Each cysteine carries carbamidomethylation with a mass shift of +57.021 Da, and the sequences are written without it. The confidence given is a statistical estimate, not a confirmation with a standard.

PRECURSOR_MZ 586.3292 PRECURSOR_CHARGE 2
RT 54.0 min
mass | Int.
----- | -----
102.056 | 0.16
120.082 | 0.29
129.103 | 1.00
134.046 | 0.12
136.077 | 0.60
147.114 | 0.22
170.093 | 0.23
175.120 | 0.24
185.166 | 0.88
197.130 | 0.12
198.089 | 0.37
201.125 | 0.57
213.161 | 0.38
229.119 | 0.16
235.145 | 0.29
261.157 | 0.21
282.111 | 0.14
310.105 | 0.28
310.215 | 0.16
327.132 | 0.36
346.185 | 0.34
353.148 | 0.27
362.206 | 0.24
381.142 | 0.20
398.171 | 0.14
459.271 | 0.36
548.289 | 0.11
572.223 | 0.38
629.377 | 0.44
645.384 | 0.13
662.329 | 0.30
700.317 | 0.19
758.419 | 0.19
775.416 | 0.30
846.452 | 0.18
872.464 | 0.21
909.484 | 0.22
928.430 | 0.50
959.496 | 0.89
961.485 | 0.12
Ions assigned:
  175.120 y1 +R
  346.185 y3 +GN
  459.271 y4 +I
  629.377 y6 +GL
  758.419 y7 +E
  872.464 y8 +N
  959.496 y9 +S
  213.161 b2 +VL
  185.166 a2
  102.056 Imm-E
First choice: VLSNEGLIGNR 99%
Modified residues: none
Calculated mass: 1170.6357 Da
Protein: Multiple drug resistance-associated protein-like transporter 1 (MLT1, Q5A762)
Residues: 847-857
Protein's organism: Candida albicans
Precursor neutral mass: 1170.644 Da
Residues whose order the peaks leave open: V1-L2, G6-L7, G9-N10

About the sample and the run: The biological material was derived from Candida albicans. Sample details: material: isolated mitochondria; extract: FASP trypsin digest. Cleavage enzyme: trypsin. The instrument in this experiment was LTQ Orbitrap Elite; ions were fragmented by HCD.